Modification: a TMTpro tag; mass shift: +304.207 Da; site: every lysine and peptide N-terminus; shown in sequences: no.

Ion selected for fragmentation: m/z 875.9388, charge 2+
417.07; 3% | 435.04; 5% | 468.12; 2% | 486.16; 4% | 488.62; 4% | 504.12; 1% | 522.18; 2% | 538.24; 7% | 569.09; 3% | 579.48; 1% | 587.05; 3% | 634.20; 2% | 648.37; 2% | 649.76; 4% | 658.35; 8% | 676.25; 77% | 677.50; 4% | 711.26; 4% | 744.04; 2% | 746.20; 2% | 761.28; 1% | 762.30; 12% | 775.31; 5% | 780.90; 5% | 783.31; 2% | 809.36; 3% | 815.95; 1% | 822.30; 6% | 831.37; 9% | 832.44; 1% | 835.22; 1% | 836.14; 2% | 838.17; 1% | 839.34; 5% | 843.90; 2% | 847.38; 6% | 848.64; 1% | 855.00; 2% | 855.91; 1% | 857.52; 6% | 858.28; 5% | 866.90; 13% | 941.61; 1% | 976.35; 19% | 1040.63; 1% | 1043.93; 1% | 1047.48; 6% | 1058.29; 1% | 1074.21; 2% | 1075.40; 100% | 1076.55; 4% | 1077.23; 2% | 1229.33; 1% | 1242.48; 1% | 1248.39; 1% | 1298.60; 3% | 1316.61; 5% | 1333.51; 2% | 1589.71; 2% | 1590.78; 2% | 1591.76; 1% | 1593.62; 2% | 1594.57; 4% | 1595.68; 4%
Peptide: YNEQHVPGSPFTA
Match confidence: 99%
Other contenders: none close
Calculated monoisotopic mass: 1749.8647 Da
Error: -0.9 ppm
Matched intensity: 72%
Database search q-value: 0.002
Observed mass: 1749.863 Da
Cleavage: one end was not made by the enzyme
Explained peaks:
417.07; 3% <y4-H2O> | 435.04; 5% <y4> | 468.12; 2% <?> | 486.16; 4% <?> | 488.62; 4% <?> | 504.12; 1% <?> | 522.18; 2% <y5> | 538.24; 7% <b6^2> | 569.09; 3% <?> | 579.48; 1% <?> | 587.05; 3% <?> | 634.20; 2% <?> | 648.37; 2% <?> | 649.76; 4% <?> | 658.35; 8% <y7-H2O> | 676.25; 77% <y7> | 677.50; 4% <?> | 711.26; 4% <b3> | 744.04; 2% <?> | 746.20; 2% <?> | 761.28; 1% <?> | 762.30; 12% <?> | 775.31; 5% <y8> | 780.90; 5% <b11^2> | 783.31; 2% <?> | 809.36; 3% <?> | 815.95; 1% <?> | 822.30; 6% <b4-NH3> | 831.37; 9% <b12^2> | 832.44; 1% <?> | 835.22; 1% <?> | 836.14; 2% <?> | 838.17; 1% <?> | 839.34; 5% <b4> | 843.90; 2% <?> | 847.38; 6% <?> | 848.64; 1% <?> | 855.00; 2% <?> | 855.91; 1% <?> | 857.52; 6% <?> | 858.28; 5% <?> | 866.90; 13% <precursor-H2O^2> | 941.61; 1% <?> | 976.35; 19% <b5> | 1040.63; 1% <?> | 1043.93; 1% <?> | 1047.48; 6% <a6> | 1058.29; 1% <?> | 1074.21; 2% <?> | 1075.40; 100% <b6> | 1076.55; 4% <b6 M+1> | 1077.23; 2% <?> | 1229.33; 1% <?> | 1242.48; 1% <?> | 1248.39; 1% <?> | 1298.60; 3% <b9-H2O> | 1316.61; 5% <b9> | 1333.51; 2% <?> | 1589.71; 2% <?> | 1590.78; 2% <?> | 1591.76; 1% <?> | 1593.62; 2% <?> | 1594.57; 4% <?> | 1595.68; 4% <?>

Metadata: The sample derives from Homo sapiens. Conditions of this sample: strain: THP-1; material: cells, anti-FLAG immunoprecipitate; treatment: anti-FLAG pull-down; mixed bait: parental, FLAG-KANSL2, FLAG-KANSL3, FLAG-KAT8. The protease here was trypsin. Fragmentation: CID; instrument: Orbitrap Fusion Lumos. Fragment masses are of low resolution, good to about 0.5 m/z.